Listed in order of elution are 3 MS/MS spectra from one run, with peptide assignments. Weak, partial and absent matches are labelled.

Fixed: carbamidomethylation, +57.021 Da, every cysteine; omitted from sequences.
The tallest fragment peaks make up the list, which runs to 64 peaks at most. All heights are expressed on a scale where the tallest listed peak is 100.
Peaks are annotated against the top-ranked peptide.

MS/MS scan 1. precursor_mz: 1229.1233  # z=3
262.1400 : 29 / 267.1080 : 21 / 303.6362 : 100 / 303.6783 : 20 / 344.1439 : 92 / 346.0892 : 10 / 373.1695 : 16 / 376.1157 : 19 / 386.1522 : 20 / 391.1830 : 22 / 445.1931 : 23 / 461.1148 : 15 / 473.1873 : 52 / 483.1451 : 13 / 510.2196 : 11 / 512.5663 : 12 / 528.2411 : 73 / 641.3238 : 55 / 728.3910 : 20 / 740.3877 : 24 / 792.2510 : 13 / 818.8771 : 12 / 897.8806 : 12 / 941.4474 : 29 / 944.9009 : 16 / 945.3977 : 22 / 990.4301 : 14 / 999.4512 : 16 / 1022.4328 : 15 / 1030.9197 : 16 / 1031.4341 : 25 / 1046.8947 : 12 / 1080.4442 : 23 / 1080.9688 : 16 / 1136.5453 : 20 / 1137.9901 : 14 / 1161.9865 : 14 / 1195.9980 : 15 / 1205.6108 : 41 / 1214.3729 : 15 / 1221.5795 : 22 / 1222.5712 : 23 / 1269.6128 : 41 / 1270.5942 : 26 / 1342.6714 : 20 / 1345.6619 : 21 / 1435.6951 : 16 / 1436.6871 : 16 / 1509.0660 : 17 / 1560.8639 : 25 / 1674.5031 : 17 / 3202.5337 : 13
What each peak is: 262.1400 (y2 +DK), 391.1830 (y3 +E), 528.2411 (y4 +H), 641.3238 (y5 +L), 740.3877 (y6 +V), 1269.6128 (y11), 818.8771 (y14(2+) +DDH), 944.9009 (y16(2+) +HD), 1030.9197 (y18(2+) +GD), 1137.9901 (y20(2+) +DV), 344.1439 (b3 +DLD), 473.1873 (b4 +E), 373.1695 (y3-H2O), 1205.6108 (y11-CH4SO), 1342.6714 (y12-CH4SO), 1022.4328 (y18-NH3(2+)), 445.1931 (a4), 346.0892 (DDD internal), 376.1157 (DEM internal), 461.1148 (DDDD internal), 483.1451 (DHDD internal), 945.3977 (y16(2+) iso1)
Top candidate: DLDEMDDDDDDDDVGDHDDDHPGM(+15.99)EVVLHEDK as its M+2 isotope (high, 90%)
Modifications: oxidation on M24
Theoretical neutral mass: 3682.3591 Da
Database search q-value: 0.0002
Taxon: Homo sapiens

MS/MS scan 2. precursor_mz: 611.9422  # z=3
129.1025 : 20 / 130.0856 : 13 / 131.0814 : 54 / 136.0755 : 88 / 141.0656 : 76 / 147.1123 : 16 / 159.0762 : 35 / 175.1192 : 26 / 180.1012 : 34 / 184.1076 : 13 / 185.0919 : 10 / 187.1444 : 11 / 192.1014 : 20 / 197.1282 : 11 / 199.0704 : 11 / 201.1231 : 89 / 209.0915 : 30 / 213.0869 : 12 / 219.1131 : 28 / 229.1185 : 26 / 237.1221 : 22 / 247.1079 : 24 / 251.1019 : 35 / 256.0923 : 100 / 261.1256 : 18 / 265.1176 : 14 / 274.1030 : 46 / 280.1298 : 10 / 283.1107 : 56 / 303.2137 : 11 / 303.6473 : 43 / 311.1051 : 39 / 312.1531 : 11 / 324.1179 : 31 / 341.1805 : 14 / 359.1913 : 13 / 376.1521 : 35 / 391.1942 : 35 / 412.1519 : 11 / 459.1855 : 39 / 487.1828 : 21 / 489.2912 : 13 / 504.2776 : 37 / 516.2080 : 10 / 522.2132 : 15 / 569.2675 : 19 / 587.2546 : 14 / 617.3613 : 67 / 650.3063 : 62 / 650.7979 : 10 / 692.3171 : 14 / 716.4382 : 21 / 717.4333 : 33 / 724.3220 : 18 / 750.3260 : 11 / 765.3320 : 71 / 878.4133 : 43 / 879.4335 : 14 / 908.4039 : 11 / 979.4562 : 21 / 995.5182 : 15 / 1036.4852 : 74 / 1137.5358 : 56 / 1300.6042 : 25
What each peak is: -
Top candidate: unknown

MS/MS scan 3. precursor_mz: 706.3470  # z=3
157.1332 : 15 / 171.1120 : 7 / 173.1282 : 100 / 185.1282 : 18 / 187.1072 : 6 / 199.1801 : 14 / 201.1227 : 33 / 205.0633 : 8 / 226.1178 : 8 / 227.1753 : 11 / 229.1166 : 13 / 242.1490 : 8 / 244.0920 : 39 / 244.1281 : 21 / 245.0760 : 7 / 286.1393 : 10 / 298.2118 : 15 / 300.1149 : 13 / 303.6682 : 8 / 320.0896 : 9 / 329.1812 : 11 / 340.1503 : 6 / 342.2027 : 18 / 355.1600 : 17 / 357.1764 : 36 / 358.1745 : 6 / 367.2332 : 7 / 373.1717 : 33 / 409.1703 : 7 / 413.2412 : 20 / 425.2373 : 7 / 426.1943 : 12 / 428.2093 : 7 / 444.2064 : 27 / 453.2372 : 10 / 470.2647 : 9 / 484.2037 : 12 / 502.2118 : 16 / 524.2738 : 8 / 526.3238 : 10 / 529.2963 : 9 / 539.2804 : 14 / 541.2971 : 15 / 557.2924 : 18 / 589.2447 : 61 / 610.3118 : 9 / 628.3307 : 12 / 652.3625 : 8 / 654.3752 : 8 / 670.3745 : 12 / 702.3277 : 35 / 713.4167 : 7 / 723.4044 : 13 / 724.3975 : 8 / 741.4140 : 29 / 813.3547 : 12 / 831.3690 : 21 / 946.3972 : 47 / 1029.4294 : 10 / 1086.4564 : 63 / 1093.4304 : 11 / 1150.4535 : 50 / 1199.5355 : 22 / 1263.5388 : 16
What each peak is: 244.1281 (y2 +D(-18.01)K), 373.1717 (y3 +E), 502.2118 (y4 +E), 589.2447 (y5 +S), 702.3277 (y6 +L), 831.3690 (y7 +E), 946.3972 (y8 +D), 1093.4304 (y9 +M(+15.99)), 1150.4535 (y10 +G), 1263.5388 (y11 +L), 201.1227 (b2 +SL), 329.1812 (b3 +Q), 444.2064 (b4 +D), 557.2924 (b5 +I), 670.3745 (b6 +I), 741.4140 (b7 +A), 226.1178 (y2-H2O), 355.1600 (y3-H2O), 484.2037 (y4-H2O), 813.3547 (y7-H2O), 1029.4294 (y9-CH4SO), 1086.4564 (y10-CH4SO), 1199.5355 (y11-CH4SO), 426.1943 (b4-H2O), 539.2804 (b5-H2O), 652.3625 (b6-H2O), 723.4044 (b7-H2O), 173.1282 (a2), 529.2963 (a5), 713.4167 (a7), 157.1332 (IA-CO internal), 171.1120 (LG internal), 185.1282 (IA internal), 199.1801 (II-CO internal), 205.0633 (GM(+15.99) internal), 227.1753 (II internal), 229.1166 (DI internal), 242.1490 (LQ internal), 244.0920 (QD internal), 245.0760 (DE internal), 298.2118 (IIA internal), 320.0896 (GM(+15.99)D internal), 342.2027 (DII internal), 357.1764 (LQD internal), 413.2412 (DIIA internal)
Top candidate: SLQDIIAILGM(+15.99)DELSEED(-18.01)K (high, 90%)
Modifications: oxidation on M11 and dehydration on D18
Theoretical neutral mass: 2116.0246 Da
Precursor error: -2.5 ppm
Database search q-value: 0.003

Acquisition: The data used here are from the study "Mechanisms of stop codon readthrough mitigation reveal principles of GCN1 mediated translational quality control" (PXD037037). Species in the dataset: Caenorhabditis elegans and Homo sapiens. The study examines how metazoan cells clear proteins made by stop codon readthrough into the 3′UTR, involving the BAG6 chaperone complex and the ribosome collision sensor GCN1. Proteomics covers affinity pull-downs (GFP-Trap interactome and mRNA pull-down of a YFP reporter) from C. elegans and samples from human HEK293 cells. Digest: trypsin. Acquired on Q Exactive HF with HCD.